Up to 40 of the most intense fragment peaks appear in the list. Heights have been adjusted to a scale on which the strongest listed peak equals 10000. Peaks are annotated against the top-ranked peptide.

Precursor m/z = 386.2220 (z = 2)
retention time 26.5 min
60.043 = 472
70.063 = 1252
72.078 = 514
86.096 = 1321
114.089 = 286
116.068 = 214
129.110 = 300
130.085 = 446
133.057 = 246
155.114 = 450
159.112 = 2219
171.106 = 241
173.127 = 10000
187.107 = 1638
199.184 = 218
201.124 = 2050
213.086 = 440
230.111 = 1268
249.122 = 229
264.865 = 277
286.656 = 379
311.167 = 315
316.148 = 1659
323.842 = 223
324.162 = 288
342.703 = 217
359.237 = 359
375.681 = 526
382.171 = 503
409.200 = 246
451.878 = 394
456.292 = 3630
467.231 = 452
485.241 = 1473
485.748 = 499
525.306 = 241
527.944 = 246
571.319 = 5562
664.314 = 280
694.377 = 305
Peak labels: 359.24 y3+ +AIR; 456.29 y4+ +P; 571.32 y5+ +D; 201.12 b2+ +IS; 316.15 b3+ +D; 173.13 a2+; 213.09 internal DP; 60.04 imm(S); 70.06 imm(P); 86.10 imm(L/I)
Assignment: ISDPAIR
Estimated confidence: low
Measured neutral mass: 770.429 Da

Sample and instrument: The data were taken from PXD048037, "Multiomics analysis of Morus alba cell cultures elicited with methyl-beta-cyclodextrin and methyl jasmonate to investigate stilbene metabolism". This one is from Morus alba. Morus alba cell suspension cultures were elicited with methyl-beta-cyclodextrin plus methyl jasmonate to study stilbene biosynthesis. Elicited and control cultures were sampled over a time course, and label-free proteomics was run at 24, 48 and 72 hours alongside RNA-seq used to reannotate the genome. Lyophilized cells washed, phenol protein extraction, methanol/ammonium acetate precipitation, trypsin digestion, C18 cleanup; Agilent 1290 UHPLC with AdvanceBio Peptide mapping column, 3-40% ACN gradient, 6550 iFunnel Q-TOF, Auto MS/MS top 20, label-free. Conditions of this sample: material: suspension culture cells; extract: total protein, phenol extraction, tryptic digest. enzyme=trypsin. MS2 spectra: CID, acquired on 6550 iFunnel Q-TOF LC/MS.